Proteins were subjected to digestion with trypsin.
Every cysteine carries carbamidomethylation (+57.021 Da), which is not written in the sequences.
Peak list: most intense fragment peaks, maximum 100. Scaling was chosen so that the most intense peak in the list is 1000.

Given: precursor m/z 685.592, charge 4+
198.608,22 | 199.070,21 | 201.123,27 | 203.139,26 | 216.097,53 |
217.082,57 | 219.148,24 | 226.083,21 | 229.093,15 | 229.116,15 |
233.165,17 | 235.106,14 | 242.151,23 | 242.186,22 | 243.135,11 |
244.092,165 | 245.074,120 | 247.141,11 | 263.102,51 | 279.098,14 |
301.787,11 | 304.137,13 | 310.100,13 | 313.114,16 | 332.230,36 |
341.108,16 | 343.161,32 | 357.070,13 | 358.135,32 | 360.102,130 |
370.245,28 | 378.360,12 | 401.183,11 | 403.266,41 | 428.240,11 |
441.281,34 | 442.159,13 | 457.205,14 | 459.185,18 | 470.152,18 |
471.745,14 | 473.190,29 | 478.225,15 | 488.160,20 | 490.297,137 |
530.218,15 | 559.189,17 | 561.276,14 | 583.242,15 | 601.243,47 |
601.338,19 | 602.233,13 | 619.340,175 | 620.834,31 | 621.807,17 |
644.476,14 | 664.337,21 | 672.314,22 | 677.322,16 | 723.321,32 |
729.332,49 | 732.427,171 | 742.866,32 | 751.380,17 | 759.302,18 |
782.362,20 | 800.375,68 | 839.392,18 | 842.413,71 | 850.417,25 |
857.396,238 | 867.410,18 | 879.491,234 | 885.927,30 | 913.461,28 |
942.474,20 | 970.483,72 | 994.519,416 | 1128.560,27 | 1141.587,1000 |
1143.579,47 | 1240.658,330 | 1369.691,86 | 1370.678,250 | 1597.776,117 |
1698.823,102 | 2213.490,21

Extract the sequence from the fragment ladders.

The precursor ion (m/z 685.592, charge 4+) has a neutral mass of 2738.339 Da.

y series | from C-terminus | start H2O + H+ (19.018):
y ion 332.230: +313.212 = a gap, not read here
y ion 403.266: +71.036 = A
y ion 490.297: +87.031 = S
y ion 619.340: +129.043 = E
y ion 732.427: +113.087 = L/I
y ion 879.491: +147.064 = F
y ion 994.519: +115.028 = D
y ion 1141.587: +147.068 = F
y ion 1240.658: +99.071 = V
y ion 1369.691: +129.033 = E
y ion 1597.776: +228.085 = possibly M + P, or N + N (order not shown)
y ion 1698.823: +101.047 = T
From the last y ion up to MH+: 1040.52 = a gap, not read here

From the N-terminus, the b series, with one proton (1.007) as its origin:
b ion 244.092: +243.085 = possibly D + Q, or E + N, or G + W (order not shown)
b ion 488.160: +244.068 = possibly D + E (order not shown)
b ion 601.243: +113.083 = L/I
b ion 729.332: +128.089 = K
b ion 800.375: +71.043 = A
b ion 857.396: +57.021 = G
b ion 970.483: +113.087 = L/I

From b 970.483, y 1698.823 and the neutral mass: 71.05 = A

These singly charged ions give only part of the sequence: <243.085><244.068>LKAGLAT<228.085>EVFDFLESA<313.212>. Each L may be isoleucine.

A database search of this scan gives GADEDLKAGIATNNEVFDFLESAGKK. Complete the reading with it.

243.085 Da is GAD, whose residues add up to 243.086.
244.068 Da is ED, whose residues add up to 244.070.
228.085 Da is NN, whose residues add up to 228.086.
313.212 Da is GKK, whose residues add up to 313.211.
The peptide's calculated mass is 2738.340 Da.

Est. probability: 0.99
Ion assignments:
199.070 → internal-ES-18
201.123 → internal-DL-28
216.097 → a3
217.082 → internal-ES
226.083 → b3-18
229.093 → internal-NN
229.116 → internal-DL
235.106 → internal-FD-28
242.151 → internal-AGI
242.186 → internal-LK
243.135 → internal-LE
244.092 → b3
245.074 → internal-DE
263.102 → internal-FD
332.230 → y3
343.161 → internal-NEV
358.135 → internal-NNE
360.102 → internal-DED
370.245 → internal-LKAG
403.266 → y4
457.205 → internal-NNEV
459.185 → internal-TNNE
470.152 → b5-18
473.190 → internal-DEDL
488.160 → b5
490.297 → y5
583.242 → b6-18
601.243 → b6
601.338 → y6-18
619.340 → y6
620.834 → y11(2+)
677.322 → b14-17(2+)
729.332 → b7
732.427 → y7
782.362 → b8-18
800.375 → b8
839.392 → b9-18
857.396 → b9
879.491 → y8
970.483 → b10
994.519 → y9
1141.587 → y10
1240.658 → y11
1369.691 → y12
1370.678 → b14
1597.776 → y14
1698.823 → y15